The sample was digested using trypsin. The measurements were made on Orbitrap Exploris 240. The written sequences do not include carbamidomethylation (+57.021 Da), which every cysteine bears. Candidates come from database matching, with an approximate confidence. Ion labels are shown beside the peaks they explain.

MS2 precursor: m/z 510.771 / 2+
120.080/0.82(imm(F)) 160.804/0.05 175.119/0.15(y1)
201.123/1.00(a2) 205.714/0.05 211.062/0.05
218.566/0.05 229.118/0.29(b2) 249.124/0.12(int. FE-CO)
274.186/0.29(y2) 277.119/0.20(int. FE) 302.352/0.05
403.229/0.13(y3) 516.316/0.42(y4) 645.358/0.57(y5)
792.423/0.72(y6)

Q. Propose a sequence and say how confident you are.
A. DLFEIEVR
Confidence: 99%